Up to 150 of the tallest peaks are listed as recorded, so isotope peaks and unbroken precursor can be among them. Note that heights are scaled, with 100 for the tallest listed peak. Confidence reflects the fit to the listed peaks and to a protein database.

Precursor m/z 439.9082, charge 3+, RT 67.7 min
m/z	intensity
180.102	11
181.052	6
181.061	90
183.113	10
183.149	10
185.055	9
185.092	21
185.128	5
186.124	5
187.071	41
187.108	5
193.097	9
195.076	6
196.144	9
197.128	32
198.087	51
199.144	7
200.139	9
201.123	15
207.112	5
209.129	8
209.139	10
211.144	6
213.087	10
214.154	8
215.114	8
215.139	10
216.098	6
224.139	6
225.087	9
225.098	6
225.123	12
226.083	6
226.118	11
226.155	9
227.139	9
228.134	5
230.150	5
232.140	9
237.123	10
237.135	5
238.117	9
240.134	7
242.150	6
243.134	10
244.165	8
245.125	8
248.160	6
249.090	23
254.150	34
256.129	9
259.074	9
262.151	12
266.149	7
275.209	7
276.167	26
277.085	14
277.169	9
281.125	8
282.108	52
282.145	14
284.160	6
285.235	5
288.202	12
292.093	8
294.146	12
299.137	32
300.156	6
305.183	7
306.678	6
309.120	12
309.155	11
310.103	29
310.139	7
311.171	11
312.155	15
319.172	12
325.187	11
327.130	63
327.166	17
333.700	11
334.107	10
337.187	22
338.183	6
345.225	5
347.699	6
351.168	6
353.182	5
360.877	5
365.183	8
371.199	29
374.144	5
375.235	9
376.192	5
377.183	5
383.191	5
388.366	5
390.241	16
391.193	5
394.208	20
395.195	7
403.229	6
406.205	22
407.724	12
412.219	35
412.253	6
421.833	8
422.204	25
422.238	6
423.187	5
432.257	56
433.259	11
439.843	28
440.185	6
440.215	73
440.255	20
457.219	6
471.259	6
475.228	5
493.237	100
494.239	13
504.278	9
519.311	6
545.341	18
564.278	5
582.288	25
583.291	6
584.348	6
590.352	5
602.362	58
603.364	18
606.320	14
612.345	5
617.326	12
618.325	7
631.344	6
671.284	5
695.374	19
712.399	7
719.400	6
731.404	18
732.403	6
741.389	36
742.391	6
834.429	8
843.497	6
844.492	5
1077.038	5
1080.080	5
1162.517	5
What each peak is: [(232.140, "y2"), (319.172, "y3"), (406.205, "y4"), (493.237, "y5"), (606.320, "y6"), (719.400, "y7"), (834.429, "y8"), (242.150, "b2"), (712.399, "b6"), (215.114, "y2-17"), (475.228, "y5-18"), (238.117, "y5-18^2"), (224.139, "b2-18"), (225.123, "b2-17"), (338.183, "b3-18"), (582.288, "b5-17"), (695.374, "b6-17"), (347.699, "b6-18^2"), (214.154, "a2"), (494.239, "y5 iso1"), (583.291, "b5-17 iso1")]
Assignment: QLNKDLLSSSGR
Confidence: secure, 99%
Calculated monoisotopic mass: 1316.7048 Da; Backbone bonds with an ion: 8 of 11; From protein: Type I restriction system specificity protein (hsdS-2, Q8KBA9); Protein positions: 32-43; Precursor neutral mass: 1316.703 Da

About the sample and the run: Sample organism: Chlorobaculum tepidum TLS. The sample: material: whole cell lysate; time: 40 hours post incubation. Digest: trypsin. Peptides were fragmented with HCD.